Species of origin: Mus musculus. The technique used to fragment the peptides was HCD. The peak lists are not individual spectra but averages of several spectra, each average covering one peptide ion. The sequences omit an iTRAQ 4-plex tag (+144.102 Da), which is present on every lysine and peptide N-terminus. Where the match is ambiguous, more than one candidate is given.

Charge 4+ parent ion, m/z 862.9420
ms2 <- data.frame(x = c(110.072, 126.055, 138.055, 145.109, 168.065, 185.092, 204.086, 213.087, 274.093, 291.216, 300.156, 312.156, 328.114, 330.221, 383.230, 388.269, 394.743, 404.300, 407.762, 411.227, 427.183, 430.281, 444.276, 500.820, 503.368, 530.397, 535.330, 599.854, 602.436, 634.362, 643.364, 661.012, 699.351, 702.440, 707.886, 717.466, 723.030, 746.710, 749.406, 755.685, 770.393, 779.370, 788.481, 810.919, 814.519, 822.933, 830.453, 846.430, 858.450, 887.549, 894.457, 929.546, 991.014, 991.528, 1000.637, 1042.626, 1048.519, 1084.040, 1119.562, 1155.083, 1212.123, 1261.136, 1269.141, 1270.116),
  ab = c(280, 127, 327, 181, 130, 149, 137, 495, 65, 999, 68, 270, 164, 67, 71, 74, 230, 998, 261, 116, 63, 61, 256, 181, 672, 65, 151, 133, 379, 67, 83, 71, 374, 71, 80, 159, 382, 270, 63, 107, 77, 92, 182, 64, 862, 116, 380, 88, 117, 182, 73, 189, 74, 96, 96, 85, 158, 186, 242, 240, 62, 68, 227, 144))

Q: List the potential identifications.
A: IKEEVLS[Phospho]ESETEAHQDAAALDPDVVIK, probability 0.95

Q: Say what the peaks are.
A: y(1) at 291.216; y(2) at 404.300; y(3) at 503.368; y(4) at 602.436; y(5) at 717.466; y(6) at 814.519; y(6)^2+ at 407.762; y(7) at 929.546; y(8) at 1042.626; b(2) at 530.397; b(3)^2+ at 330.221; b(4) at 788.481; b(4)^2+ at 394.743; b(5) at 887.549; b(5)^2+ at 444.276; b(6) at 1000.637; b(6)^2+ at 500.820; b(17)^3+ at 755.685; b(18)^3+ at 779.370; b(7)-98^2+ at 535.330; b(8)-98^2+ at 599.854; b(9)-98^2+ at 643.364; b(10)-98^2+ at 707.886; b(12)-98^2+ at 822.933; b(15)-98^2+ at 991.014; b(16)-98^2+ at 1048.519; b(17)-98^2+ at 1084.040; b(18)-98^2+ at 1119.562; b(19)-98^2+ at 1155.083; b(21)-98^2+ at 1269.141; prec-18^4+ at 858.450; int DP-28 at 185.092; int DP at 213.087; int ALD at 300.156; int PDV at 312.156; int DPD at 328.114; int PDVV at 411.227; int DPDV at 427.183; imm. H at 110.072; whole tag at 145.109; b(15)-98^2+ isotope at 991.528

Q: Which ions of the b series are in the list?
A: b2, b3, b4, b5, b6, b17 and b18.

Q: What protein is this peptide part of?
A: Anaphase-promoting complex subunit 4 (Anapc4, Q91W96), residues 771 to 797.

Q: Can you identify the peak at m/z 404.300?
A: m/z 404.300 corresponds to y(2), i.e. the last 2 residues (IK), charge 1+.

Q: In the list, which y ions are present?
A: y1, y2, y3, y4, y5, y6, y7 and y8.